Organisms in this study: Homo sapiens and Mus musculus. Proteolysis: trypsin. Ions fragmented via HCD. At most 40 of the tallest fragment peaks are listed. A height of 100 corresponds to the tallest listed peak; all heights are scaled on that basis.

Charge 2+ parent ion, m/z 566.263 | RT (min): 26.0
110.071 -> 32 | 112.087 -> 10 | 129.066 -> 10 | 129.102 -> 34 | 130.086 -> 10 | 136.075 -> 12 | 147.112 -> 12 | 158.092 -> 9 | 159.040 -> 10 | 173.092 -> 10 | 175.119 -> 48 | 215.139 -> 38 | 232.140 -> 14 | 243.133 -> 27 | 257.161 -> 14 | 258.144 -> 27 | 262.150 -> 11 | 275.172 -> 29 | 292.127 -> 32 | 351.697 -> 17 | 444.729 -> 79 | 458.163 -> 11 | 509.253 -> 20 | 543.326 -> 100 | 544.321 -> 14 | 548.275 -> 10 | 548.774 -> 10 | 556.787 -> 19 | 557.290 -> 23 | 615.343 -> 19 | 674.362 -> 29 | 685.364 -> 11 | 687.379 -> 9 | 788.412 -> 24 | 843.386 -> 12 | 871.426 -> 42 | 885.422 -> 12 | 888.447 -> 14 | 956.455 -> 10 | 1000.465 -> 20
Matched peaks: 112.087 imm R-NH3, 158.092 y(1)-NH3, 159.040 b(1), 175.119 y(1), 458.163 b(4), 543.326 y(5), 674.362 y(6), 788.412 y(7), 885.422 y(8)-NH3, 956.455 y(9)-NH3
Top candidate: (+43.01)-DANNMPVTAR
Probability correct: 0.90
Chemical formula: C44H74N16O17S
Calculated monoisotopic mass: 1130.5139 Da
Intensity explained: 29%
Bond coverage: 5 of 9
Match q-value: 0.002
Precursor neutral mass: 1130.511 Da
Order not shown by the fragments: A2-N3, P6-A9